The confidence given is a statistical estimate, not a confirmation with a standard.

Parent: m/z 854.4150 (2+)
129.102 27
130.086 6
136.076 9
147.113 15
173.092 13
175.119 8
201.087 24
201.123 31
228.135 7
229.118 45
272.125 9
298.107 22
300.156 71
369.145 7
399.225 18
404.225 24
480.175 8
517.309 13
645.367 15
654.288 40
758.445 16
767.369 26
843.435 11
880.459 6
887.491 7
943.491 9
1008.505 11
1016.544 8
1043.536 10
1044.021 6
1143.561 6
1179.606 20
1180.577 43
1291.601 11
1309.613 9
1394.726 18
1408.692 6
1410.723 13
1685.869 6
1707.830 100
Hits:
1) DLAVEGNEIIREAC[+47.9847]K (confidence 90%)
Formula: C69H118N20O28S | Error: +0.5 ppm | Intensity explained: 72% | Bonds covered: 10 of 14 | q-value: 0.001 | Order not shown by the fragments: D1-L2, G6-E8, R11-E12
Annotation:
129.102 27 y1-H2O
130.086 6 y1-NH3
136.076 9 ?
147.113 15 y1
173.092 13 int(EA-CO)
175.119 8 ?
201.087 24 int(EA)
201.123 31 a2
228.135 7 ?
229.118 45 b2
272.125 9 ?
298.107 22 y2
300.156 71 b3
369.145 7 y3
399.225 18 b4
404.225 24 ?
480.175 8 y4-H2O
517.309 13 ?
645.367 15 ?
654.288 40 y5
758.445 16 ?
767.369 26 y6
843.435 11 ?
880.459 6 y7
887.491 7 ?
943.491 9 ?
1008.505 11 ?
1016.544 8 ?
1043.536 10 ?
1044.021 6 ?
1143.561 6 ?
1179.606 20 ?
1180.577 43 y10
1291.601 11 y11-H2O
1309.613 9 y11
1394.726 18 ?
1408.692 6 y12
1410.723 13 b13
1685.869 6 ?
1707.830 100 prec

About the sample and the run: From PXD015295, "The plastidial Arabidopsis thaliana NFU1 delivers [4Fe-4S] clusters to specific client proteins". In terms of species, the sample is from Arabidopsis thaliana. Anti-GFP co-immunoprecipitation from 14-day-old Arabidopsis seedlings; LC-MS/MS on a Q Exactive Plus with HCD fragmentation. The sample: material: seedlings; time: 14 days; extract: anti-GFP co-immunoprecipitate. Digestion enzyme: trypsin. The software merged each recognised isotope cluster into one peak at charge 1.